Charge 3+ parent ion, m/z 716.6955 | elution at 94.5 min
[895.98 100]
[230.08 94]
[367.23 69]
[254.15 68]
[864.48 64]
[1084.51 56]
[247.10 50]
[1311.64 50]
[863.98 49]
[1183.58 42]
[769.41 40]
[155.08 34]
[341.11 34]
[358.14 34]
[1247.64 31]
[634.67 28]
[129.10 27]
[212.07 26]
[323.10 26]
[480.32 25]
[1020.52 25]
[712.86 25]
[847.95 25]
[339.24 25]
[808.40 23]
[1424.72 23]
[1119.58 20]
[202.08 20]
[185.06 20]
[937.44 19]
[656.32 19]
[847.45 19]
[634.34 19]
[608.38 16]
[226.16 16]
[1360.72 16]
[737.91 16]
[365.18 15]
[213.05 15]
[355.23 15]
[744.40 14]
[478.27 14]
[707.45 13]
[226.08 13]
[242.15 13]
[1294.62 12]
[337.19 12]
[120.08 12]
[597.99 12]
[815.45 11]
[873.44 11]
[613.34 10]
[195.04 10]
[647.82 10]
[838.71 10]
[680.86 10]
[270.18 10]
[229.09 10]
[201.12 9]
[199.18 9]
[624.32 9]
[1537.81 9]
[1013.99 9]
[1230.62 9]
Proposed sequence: DNQPGVLIQVFEGERAM(ox)TK [99%]
Mods: oxidation on M17
Formula: C92H150N26O31S
Calculated mass: 2147.0681 Da
Cleavages seen: 10 of 18
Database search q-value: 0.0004
Stretches of unproven order: D1-N2, G5-V6, G13-K19
Fragment assignments:
120.08 → imm. F
129.10 → y1-H2O
155.08 → int(PG)
202.08 → a2
212.07 → b2-H2O
213.05 → b2-NH3
230.08 → b2
242.15 → int(IQ)
254.15 → int(PGV)
270.18 → int(GVL)
341.11 → b3-NH3
355.23 → int(LIQ)
358.14 → b3
367.23 → int(PGVL)
480.32 → int(PGVLI)
608.38 → int(PGVLIQ)
624.32 → y11-CH4SO++
656.32 → y11++
680.86 → y12-CH4SO++
712.86 → y12++
744.40 → y7-CH4SO
769.41 → y13++
808.40 → y7
815.45 → y15-CH4SO++
847.45 → y15++
847.95 → y15++ isotope
863.98 → y16-CH4SO++
864.48 → y16-CH4SO++ isotope
873.44 → y8-CH4SO
895.98 → y16++
937.44 → y8
1020.52 → y9-CH4SO
1084.51 → y9
1119.58 → y10-CH4SO
1183.58 → y10
1247.64 → y11-CH4SO
1311.64 → y11
1360.72 → y12-CH4SO
1424.72 → y12
1537.81 → y13

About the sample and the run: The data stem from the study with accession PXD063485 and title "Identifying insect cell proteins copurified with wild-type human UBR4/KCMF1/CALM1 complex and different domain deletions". Sample organism: Trichoplusia ni. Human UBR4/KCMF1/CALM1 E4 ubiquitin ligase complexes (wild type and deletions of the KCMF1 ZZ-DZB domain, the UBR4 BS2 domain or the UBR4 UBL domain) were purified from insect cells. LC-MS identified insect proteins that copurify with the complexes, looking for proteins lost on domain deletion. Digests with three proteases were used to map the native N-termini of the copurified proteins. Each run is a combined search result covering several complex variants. Sample conditions: strain: High Five cells; material: purified recombinant human UBR4/KCMF1/CALM1 complex with copurified insect proteins; extract: HisTrap affinity and size-exclusion purification. The digestion used Asp-N. The fragmentation method was HCD, and the measurements were made on Orbitrap Exploris 480.